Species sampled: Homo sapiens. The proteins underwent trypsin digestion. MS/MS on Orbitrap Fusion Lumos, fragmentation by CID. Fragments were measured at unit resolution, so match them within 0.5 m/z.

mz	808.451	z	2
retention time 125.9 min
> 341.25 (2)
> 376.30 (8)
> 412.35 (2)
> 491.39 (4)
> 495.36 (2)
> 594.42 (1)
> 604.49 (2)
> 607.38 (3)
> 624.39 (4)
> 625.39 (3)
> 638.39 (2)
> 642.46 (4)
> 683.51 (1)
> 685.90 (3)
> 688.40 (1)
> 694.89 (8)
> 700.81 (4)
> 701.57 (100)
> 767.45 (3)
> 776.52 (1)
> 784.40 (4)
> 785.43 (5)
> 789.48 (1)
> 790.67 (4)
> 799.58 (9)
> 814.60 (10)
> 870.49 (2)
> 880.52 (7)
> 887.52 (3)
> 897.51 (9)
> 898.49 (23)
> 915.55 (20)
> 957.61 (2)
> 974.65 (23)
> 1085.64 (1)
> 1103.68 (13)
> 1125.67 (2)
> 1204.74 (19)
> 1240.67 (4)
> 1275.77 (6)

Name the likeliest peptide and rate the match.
{"LNLATEC(cam)LPLDK(tmt)": "99%"}

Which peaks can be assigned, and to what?
341.25: b3, 376.30: y1, 412.35: b4, 491.39: y2, 495.36: b5-18, 604.49: y3, 624.39: b6-18, 642.46: b6, 683.51: y4-18, 694.89: y10^2, 701.57: y4, 784.40: b7-18, 785.43: b7-17, 799.58: parent-18^2, 814.60: y5, 887.52: a8, 897.51: b8-18, 898.49: b8-17, 915.55: b8, 957.61: y6-17, 974.65: y6, 1085.64: y7-18, 1103.68: y7, 1125.67: b10, 1204.74: y8, 1240.67: b11, 1275.77: y9

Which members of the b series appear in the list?
b3, b4, b6, b8, b10 and b11.